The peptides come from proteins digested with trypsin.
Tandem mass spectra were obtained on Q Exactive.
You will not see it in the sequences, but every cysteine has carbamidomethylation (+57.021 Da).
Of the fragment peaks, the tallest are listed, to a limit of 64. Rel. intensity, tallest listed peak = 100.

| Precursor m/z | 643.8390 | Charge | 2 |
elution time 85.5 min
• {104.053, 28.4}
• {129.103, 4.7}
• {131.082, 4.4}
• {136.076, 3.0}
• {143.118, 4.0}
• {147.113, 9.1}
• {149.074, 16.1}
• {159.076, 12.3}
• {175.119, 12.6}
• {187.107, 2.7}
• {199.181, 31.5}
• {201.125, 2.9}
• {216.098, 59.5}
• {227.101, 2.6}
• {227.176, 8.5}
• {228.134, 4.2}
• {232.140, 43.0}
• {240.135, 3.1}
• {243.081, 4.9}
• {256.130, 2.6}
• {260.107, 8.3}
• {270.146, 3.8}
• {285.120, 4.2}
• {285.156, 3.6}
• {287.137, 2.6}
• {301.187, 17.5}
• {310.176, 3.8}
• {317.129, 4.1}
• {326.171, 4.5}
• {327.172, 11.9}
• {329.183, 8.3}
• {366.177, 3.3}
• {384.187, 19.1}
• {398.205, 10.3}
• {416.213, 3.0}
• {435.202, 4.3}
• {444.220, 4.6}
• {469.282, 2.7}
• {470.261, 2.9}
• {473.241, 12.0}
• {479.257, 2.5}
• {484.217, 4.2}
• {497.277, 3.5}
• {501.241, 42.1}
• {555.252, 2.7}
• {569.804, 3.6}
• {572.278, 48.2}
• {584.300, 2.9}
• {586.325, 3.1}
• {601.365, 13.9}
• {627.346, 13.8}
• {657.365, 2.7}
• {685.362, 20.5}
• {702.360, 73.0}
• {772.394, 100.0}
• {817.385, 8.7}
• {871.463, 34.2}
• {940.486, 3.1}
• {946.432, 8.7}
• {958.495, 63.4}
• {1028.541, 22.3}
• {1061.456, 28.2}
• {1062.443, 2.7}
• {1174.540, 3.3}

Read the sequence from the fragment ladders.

The precursor at m/z 643.8390 with charge 2+ has a neutral mass of 1285.663 Da.

y series, reading in from the C-terminus, initial value water plus a proton (19.018):
y1 175.119: +156.101 = R
y2 232.140: +57.021 = G
y4 444.220: +212.080 = a mass that would fit D + P
y5 501.241: +57.021 = G
y6 572.278: +71.037 = A
y7 685.362: +113.084 = L/I
y8 772.394: +87.032 = S
y9 871.463: +99.069 = V
y10 958.495: +87.032 = S
The last y ion falls 328.18 short of MH+, which corresponds to a gap of unknown composition

b series, read from the N-terminus, starting from a proton (1.007):
b2 159.076: +158.069 = a mass that would fit A + S, or G + T
b3 216.098: +57.022 = G
b4 329.183: +113.085 = L/I
b5 416.213: +87.030 = S

Putting the steps together: [158.069]GLSVSLAG[212.080]GR. This is not a full sequence. I and L are not distinguished.

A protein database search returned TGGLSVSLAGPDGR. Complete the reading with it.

158.069 = TG (calculated 158.069)
212.080 = PD (calculated 212.080)
Whole peptide: calculated 1285.663 Da, measured 1285.663.

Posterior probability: 99%
Peak labels: a2 = 131.082, b2 = 159.076, y1 = 175.119, int(SV) = 187.107, int(LS) = 201.125, b3 = 216.098, int(GGL) = 228.134, y2 = 232.140, a4 = 301.187, b4 = 329.183, b5-H2O = 398.205, b5 = 416.213, y4 = 444.220, y5-NH3 = 484.217, b6-H2O = 497.277, y5 = 501.241, y6-NH3 = 555.252, y6 = 572.278, b7-H2O = 584.300, y7 = 685.362, y8 = 772.394, y9 = 871.463, y10-H2O = 940.486, y10 = 958.495
Probably co-isolated: LLDEDPAVMER/2 at m/z 644.32, with b2 = 227.176, y3 = 435.202, y6 = 702.360, y7 = 817.385, y8 = 946.432, y9 = 1061.456, y10 = 1174.540